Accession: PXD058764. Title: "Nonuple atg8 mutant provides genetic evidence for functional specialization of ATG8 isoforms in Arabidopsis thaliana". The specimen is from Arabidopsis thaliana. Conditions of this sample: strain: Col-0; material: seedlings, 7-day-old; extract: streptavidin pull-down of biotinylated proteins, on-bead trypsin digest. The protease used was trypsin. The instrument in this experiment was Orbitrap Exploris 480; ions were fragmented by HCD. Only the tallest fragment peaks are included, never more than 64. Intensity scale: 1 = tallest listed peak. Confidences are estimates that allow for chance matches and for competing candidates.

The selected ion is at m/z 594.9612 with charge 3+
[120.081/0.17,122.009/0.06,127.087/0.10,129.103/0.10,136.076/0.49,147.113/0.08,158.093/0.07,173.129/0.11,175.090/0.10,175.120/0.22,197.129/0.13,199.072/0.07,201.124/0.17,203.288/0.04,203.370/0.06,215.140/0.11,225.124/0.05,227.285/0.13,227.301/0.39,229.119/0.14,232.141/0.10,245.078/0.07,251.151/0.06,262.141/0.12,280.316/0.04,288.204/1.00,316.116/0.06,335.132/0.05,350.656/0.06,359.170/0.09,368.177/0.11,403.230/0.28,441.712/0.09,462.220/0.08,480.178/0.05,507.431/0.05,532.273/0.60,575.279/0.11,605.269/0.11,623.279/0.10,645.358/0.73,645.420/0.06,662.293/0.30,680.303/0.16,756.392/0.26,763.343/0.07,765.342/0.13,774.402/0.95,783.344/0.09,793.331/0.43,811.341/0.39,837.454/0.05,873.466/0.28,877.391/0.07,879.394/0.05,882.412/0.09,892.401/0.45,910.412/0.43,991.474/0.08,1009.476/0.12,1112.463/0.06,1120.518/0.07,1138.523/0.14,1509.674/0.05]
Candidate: ENELHGMVVEIEDLR (99%)
PTMs: none | Molecular formula: C75H123N21O27S | Calculated monoisotopic mass: 1781.8618 Da | Precursor error: -0.0 ppm | Explained intensity: 68% | Bond coverage: 10 of 14 | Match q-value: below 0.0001 | Neutral mass: 1781.862 Da | Residues whose order the peaks leave open: E1-H5
Fragment assignments:
- 158.093: y1-NH3
- 175.120: y1
- 201.124: int(VE-CO)
- 229.119: int(VE)
- 245.078: int(ED)
- 251.151: int(LH)
- 288.204: y2
- 403.230: y3
- 532.273: y4
- 605.269: b5-H2O
- 623.279: b5
- 645.358: y5
- 662.293: b6-H2O
- 680.303: b6
- 756.392: y6-H2O
- 774.402: y6
- 783.344: a7
- 793.331: b7-H2O
- 811.341: b7
- 873.466: y7
- 882.412: a8
- 892.401: b8-H2O
- 910.412: b8
- 991.474: b9-H2O
- 1009.476: b9
- 1120.518: b10-H2O
- 1138.523: b10